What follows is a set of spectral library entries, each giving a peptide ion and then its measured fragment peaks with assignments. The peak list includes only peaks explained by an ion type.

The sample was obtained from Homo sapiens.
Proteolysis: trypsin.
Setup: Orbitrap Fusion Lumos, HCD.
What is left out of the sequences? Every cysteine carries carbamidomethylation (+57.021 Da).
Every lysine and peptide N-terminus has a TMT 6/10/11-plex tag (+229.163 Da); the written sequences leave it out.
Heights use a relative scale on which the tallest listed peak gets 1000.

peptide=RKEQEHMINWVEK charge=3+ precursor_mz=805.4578
ion at 110.071, 184 (immonium H);
ion at 230.170, 1000 (cleaved tag);
ion at 376.276, 418 (y1);
ion at 436.787, 177 (b3²⁺);
ion at 505.320, 581 (y2);
ion at 556.826, 186 (b5-NH3²⁺);
ion at 565.341, 411 (b5²⁺);
ion at 604.385, 344 (y3);
ion at 625.357, 447 (b6-NH3²⁺);
ion at 633.873, 834 (b6²⁺);
ion at 690.876, 264 (b7-NH3²⁺);
ion at 699.391, 565 (b7²⁺);
ion at 790.464, 596 (y4);
ion at 799.783, 705 (p-NH3³⁺);
ion at 812.955, 601 (b9²⁺);
ion at 813.457, 843 (b9²⁺+i);
ion at 904.512, 459 (y5);
ion at 1017.585, 359 (y6)
Assignment confidence: 0.99

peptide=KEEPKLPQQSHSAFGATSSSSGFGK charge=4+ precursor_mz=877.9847
ion at 230.169, 679 (cleaved tag);
ion at 376.274, 431 (y1);
ion at 433.297, 841 (y2);
ion at 580.366, 769 (y3);
ion at 618.372, 310 (b10³⁺);
ion at 637.385, 1000 (y4);
ion at 650.412, 481 (b5²⁺);
ion at 664.060, 527 (b11³⁺);
ion at 693.072, 917 (b12³⁺);
ion at 706.957, 694 (b6²⁺);
ion at 716.748, 551 (b13³⁺);
ion at 724.419, 862 (y5);
ion at 784.780, 726 (b15³⁺);
ion at 808.456, 611 (b16³⁺);
ion at 811.455, 569 (y6);
ion at 819.508, 332 (b8²⁺);
ion at 845.506, 353 (b3);
ion at 883.548, 328 (b9²⁺);
ion at 898.479, 528 (y7);
ion at 927.058, 512 (b10²⁺);
ion at 985.511, 654 (y8);
ion at 1086.570, 450 (y9);
ion at 1214.620, 469 (y11)
Assignment confidence: 0.99

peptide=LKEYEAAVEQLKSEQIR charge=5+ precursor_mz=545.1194
ion at 136.075, 372 (immonium Y);
ion at 230.170, 1000 (cleaved tag);
ion at 495.303, 305 (y6²⁺);
ion at 496.812, 204 (b4²⁺);
ion at 551.843, 221 (y7²⁺);
ion at 561.335, 605 (b5²⁺);
ion at 596.854, 919 (b6²⁺);
ion at 615.875, 337 (y8²⁺);
ion at 632.368, 816 (b7²⁺);
ion at 671.394, 193 (y9-H2O²⁺);
ion at 680.394, 508 (y9²⁺)
Assignment confidence: 0.99

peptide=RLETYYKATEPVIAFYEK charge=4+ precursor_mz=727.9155
ion at 120.081, 442 (immonium F);
ion at 136.075, 308 (immonium Y);
ion at 230.170, 320 (cleaved tag);
ion at 376.276, 589 (y1);
ion at 487.312, 94 (y2-H2O);
ion at 505.318, 679 (y2);
ion at 528.978, 150 (b9³⁺);
ion at 571.991, 549 (b10³⁺);
ion at 604.342, 1000 (b11³⁺);
ion at 637.366, 736 (b12³⁺);
ion at 668.382, 979 (y3);
ion at 675.062, 228 (b13³⁺);
ion at 698.736, 109 (b14³⁺);
ion at 699.074, 191 (b14³⁺+i);
ion at 706.917, 103 (b7²⁺);
ion at 742.440, 89 (b8²⁺);
ion at 784.455, 76 (b9-NH3²⁺);
ion at 792.958, 120 (b9²⁺);
ion at 793.455, 141 (b9²⁺+i);
ion at 815.450, 578 (y4);
ion at 848.966, 88 (b10-NH3²⁺);
ion at 857.482, 736 (b10²⁺);
ion at 886.486, 443 (y5);
ion at 906.008, 437 (b11²⁺);
ion at 955.543, 864 (b12²⁺);
ion at 999.568, 158 (y6);
ion at 1012.083, 309 (b13²⁺);
ion at 1047.596, 222 (b14²⁺)
Assignment confidence: 0.99

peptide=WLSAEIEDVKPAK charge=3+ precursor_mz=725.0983
ion at 230.170, 1000 (cleaved tag);
ion at 376.276, 556 (y1);
ion at 416.251, 235 (b1);
ion at 447.313, 297 (y2);
ion at 500.849, 693 (y5²⁺);
ion at 529.335, 169 (b2);
ion at 544.365, 696 (y3);
ion at 558.357, 170 (y6²⁺);
ion at 616.362, 119 (b3);
ion at 687.400, 153 (b4);
ion at 815.473, 147 (b10²⁺);
ion at 816.449, 365 (b5);
ion at 822.982, 166 (y11²⁺);
ion at 879.522, 110 (y12²⁺);
ion at 880.027, 129 (y12²⁺+i);
ion at 1173.600, 250 (b8)
Assignment confidence: 0.99